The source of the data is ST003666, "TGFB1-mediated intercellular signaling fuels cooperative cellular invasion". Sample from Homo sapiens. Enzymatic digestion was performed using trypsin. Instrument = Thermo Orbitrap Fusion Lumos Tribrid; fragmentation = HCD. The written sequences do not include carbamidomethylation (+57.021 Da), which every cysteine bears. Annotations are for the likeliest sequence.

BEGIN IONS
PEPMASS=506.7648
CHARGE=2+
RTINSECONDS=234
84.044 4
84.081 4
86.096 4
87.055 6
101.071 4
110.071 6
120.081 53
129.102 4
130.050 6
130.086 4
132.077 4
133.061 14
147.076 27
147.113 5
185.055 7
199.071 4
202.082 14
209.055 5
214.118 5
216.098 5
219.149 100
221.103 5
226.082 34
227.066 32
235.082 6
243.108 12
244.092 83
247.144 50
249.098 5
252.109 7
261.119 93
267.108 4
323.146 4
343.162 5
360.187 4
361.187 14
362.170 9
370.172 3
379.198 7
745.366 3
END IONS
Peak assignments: 147.113 (y1), 379.198 (y3), 252.109 (b2), 323.146 (b3), 129.102 (y1-H2O), 130.086 (y1-NH3), 361.187 (y3-H2O), 362.170 (y3-NH3), 235.082 (b2-NH3), 87.055 (a1), 84.081 (K-NH3 immonium), 86.096 (L/I immonium), 110.071 (H immonium)
Putative peptide: NHAPITTMK, 90%
Modifications: none; Formula: C43H73N13O13S; Error: -2.1 ppm; Cleavages seen: 4 of 8; Protein: Semaphorin-3C (SEMA3C, Q99985); Location: 482-490; Species: Homo sapiens; Measured neutral mass: 1011.515 Da; Order not fixed by the main ion series: N1-H2, P4-T6, T7-M8